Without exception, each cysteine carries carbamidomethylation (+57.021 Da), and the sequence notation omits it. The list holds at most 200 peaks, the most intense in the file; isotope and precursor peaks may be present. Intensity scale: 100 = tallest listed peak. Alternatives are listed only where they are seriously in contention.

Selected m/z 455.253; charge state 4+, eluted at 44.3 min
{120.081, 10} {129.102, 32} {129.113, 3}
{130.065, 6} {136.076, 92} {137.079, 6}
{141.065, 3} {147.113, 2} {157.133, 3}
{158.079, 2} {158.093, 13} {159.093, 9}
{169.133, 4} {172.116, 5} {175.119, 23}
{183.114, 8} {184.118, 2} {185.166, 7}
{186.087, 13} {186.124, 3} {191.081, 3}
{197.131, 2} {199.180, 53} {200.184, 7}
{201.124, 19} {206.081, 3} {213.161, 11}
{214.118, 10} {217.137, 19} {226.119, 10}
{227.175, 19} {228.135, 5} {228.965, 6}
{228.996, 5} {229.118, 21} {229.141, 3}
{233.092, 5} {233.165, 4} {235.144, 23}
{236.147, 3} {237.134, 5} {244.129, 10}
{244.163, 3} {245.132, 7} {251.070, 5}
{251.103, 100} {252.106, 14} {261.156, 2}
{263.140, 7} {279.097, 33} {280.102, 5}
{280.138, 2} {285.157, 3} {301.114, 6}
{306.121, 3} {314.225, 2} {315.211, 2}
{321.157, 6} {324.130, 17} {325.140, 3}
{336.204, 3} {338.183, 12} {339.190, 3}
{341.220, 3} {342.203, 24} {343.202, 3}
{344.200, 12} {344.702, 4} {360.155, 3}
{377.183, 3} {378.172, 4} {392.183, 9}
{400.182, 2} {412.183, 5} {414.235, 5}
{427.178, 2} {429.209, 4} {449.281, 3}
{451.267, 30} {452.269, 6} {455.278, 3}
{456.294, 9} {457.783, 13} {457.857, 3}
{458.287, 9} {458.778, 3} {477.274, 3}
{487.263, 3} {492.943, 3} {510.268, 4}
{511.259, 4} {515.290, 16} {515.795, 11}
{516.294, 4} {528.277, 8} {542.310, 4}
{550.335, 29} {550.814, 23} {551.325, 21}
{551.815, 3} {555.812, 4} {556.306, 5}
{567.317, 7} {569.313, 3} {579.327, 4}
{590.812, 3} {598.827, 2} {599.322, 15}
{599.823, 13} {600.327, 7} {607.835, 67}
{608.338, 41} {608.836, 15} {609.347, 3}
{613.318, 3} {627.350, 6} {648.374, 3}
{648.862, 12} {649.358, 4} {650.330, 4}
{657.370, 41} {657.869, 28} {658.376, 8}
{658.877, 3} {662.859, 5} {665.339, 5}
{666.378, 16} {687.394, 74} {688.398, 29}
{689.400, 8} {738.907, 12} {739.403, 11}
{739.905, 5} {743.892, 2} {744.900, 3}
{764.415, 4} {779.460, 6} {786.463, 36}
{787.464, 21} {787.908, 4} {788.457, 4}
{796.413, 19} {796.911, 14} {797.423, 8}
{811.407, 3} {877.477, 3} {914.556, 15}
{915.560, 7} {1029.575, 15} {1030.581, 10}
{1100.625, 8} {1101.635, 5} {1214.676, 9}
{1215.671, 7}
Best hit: ILDYVNADKVHVLYR
Assignment confidence: high
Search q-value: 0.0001 | Precursor neutral mass: 1816.983 Da | Stretches of unproven order: none
Matched peaks: 175.119 is y1 | 338.183 is y2 | 451.267 is y3 | 550.335 is y4 | 687.394 is y5 | 344.200 is y5(2+) | 786.463 is y6 | 914.556 is y7 | 457.783 is y7(2+) | 1029.575 is y8 | 515.290 is y8(2+) | 1100.625 is y9 | 550.814 is y9(2+) | 607.835 is y10(2+) | 657.370 is y11(2+) | 738.907 is y12(2+) | 796.413 is y13(2+) | 227.175 is b2 | 342.203 is b3 | 158.093 is y1-NH3 | 321.157 is y2-NH3 | 598.827 is y10-H2O(2+) | 599.322 is y10-NH3(2+) | 648.862 is y11-NH3(2+) | 787.908 is y13-NH3(2+) | 199.180 is a2 | 185.166 is internal-VL-CO | 186.087 is internal-NA | 186.124 is internal-VN-CO | 201.124 is internal-LD-CO | 213.161 is internal-VL | 214.118 is internal-VN | 229.118 is internal-LD | 235.144 is internal-YV-CO | 237.134 is internal-VH | 244.129 is internal-DK | 251.103 is internal-DY-CO | 263.140 is internal-YV | 279.097 is internal-DY | 285.157 is internal-VNA | 301.114 is internal-NAD | 336.204 is internal-VHV | 377.183 is internal-YVN | 392.183 is internal-LDY | 400.182 is internal-VNAD | 414.235 is internal-ADKV | 429.209 is internal-NADK | 129.113 is immonium R | 136.076 is immonium Y | 137.079 is immonium Y+i | 200.184 is a2+i | 236.147 is internal-YV-CO+i | 252.106 is internal-DY-CO+i | 280.102 is internal-DY+i | 339.190 is y2+i | 344.702 is y5(2+)+i | 452.269 is y3+i | 458.287 is y7(2+)+i | 515.795 is y8(2+)+i | 516.294 is y8(2+)+2i | 599.823 is y10-NH3(2+)+i | 600.327 is y10-NH3(2+)+2i | 608.338 is y10(2+)+i | 608.836 is y10(2+)+2i | 649.358 is y11-NH3(2+)+i | 657.869 is y11(2+)+i | 658.376 is y11(2+)+2i | 658.877 is y11(2+)+3i | 688.398 is y5+i | 689.400 is y5+2i | 739.403 is y12(2+)+i | 739.905 is y12(2+)+2i | 787.464 is y6+i | 796.911 is y13(2+)+i | 915.560 is y7+i | 1030.581 is y8+i | 1101.635 is y9+i

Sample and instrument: Recorded for this sample: organism: Metallosphaera javensis; material: whole cells; treatment: none (host monoculture). The digest was prepared with trypsin. Mass spectrometer Orbitrap Exploris 480, fragmentation HCD.